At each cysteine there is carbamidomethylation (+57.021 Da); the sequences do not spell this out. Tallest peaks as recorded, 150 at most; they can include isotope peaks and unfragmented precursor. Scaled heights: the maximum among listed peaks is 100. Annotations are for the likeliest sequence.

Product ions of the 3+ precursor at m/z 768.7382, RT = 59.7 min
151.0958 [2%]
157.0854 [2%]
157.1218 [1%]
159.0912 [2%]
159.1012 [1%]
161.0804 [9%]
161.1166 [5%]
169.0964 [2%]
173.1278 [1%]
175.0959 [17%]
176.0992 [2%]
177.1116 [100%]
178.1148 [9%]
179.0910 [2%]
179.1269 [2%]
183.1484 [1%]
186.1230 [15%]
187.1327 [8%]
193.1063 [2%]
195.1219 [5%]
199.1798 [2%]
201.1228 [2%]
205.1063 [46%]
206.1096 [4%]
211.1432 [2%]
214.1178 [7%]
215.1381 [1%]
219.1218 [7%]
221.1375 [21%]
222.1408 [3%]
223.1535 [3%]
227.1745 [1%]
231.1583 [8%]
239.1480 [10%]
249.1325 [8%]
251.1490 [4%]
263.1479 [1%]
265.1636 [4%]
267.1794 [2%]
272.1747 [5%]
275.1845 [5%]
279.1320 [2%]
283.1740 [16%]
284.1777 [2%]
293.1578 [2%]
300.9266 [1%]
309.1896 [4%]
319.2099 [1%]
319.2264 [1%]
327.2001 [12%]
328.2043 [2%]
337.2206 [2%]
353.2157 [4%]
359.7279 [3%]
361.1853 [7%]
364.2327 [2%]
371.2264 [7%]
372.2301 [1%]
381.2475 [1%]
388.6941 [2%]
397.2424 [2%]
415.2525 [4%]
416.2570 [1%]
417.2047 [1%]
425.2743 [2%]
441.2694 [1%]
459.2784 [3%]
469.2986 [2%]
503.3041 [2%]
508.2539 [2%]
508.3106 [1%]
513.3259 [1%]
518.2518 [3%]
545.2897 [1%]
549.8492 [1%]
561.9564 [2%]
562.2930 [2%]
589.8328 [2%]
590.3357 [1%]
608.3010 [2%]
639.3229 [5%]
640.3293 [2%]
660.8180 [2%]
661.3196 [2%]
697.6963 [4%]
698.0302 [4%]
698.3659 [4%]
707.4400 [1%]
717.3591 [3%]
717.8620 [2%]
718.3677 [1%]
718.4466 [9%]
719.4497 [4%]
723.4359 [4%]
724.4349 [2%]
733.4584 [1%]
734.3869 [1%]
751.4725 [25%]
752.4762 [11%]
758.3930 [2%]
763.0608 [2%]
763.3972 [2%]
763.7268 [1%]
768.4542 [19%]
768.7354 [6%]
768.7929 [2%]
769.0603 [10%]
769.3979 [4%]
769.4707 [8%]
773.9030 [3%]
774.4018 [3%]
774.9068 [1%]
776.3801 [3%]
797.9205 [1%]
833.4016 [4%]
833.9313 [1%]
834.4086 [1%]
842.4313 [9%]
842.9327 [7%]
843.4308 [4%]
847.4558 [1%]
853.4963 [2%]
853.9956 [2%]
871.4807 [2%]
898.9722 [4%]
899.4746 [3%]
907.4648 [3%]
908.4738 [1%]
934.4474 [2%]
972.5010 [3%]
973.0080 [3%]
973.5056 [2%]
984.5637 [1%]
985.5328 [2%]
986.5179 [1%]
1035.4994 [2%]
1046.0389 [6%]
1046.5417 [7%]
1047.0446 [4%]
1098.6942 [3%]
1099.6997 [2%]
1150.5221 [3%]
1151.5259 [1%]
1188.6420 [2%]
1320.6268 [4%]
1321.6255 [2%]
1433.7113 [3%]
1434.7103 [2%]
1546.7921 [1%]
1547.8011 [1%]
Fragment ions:
279.1320 → y(2) +PY
639.3229 → y(5) +GFR
776.3801 → y(6) +H
388.6941 → y(6)²⁺
833.4016 → y(7) +G
417.2047 → y(7)²⁺
934.4474 → y(8) +T
1035.4994 → y(9) +T
518.2518 → y(9)²⁺
1150.5221 → y(10) +D
1320.6268 → y(12) +GL
660.8180 → y(12)²⁺
1433.7113 → y(13) +L
717.3591 → y(13)²⁺
1546.7921 → y(14) +L
773.9030 → y(14)²⁺
842.4313 → y(15)²⁺ +H
898.9722 → y(16)²⁺ +L
972.5010 → y(17)²⁺ +F
1046.0389 → y(18)²⁺ +F
697.6963 → y(18)³⁺
214.1178 → b(2) +NV
361.1853 → b(3) +F
508.2539 → b(4) +F
758.3930 → b(6) +LH
871.4807 → b(7) +L
984.5637 → b(8) +L
186.1230 → a(2)
763.0608 → precursor-NH3³⁺
768.7354 → precursor³⁺
640.3293 → y(5)+i
661.3196 → y(12)²⁺+i
698.0302 → y(18)³⁺+i
698.3659 → y(18)³⁺+2i
717.8620 → y(13)²⁺+i
718.3677 → y(13)²⁺+2i
763.3972 → precursor-NH3³⁺+i
763.7268 → precursor-NH3³⁺+2i
774.4018 → y(14)²⁺+i
774.9068 → y(14)²⁺+2i
834.4086 → y(7)+i
842.9327 → y(15)²⁺+i
843.4308 → y(15)²⁺+2i
899.4746 → y(16)²⁺+i
973.0080 → y(17)²⁺+i
973.5056 → y(17)²⁺+2i
1046.5417 → y(18)²⁺+i
1047.0446 → y(18)²⁺+2i
1151.5259 → y(10)+i
1321.6255 → y(12)+i
1434.7103 → y(13)+i
1547.8011 → y(14)+i
Candidates:
  NVFFLHLLGLDTTGHGFRPY - confident, 99%
Modified residues: none
Elemental formula: C110H158N28O27
Monoisotopic mass: 2303.1851 Da
Explained intensity: 25%
Precursor neutral mass: 2303.193 Da

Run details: Proteome-wide survey of lysine lactylation in the necrotrophic plant pathogen Botrytis cinerea. Mycelial proteins from a pooled set of cultures were digested, lactylated peptides were enriched with a pan anti-lactyllysine antibody and identified by LC-MS/MS; there is no comparison between conditions. Conditions of this sample: organism: Botrytis cinerea; strain: B05.10; material: mycelium; genotype: wild type; medium: YEPD; extract: anti-lactyllysine enriched tryptic peptides. Proteolytic enzyme: trypsin. The fragmentation method was HCD, and the measurements were made on Q Exactive HF.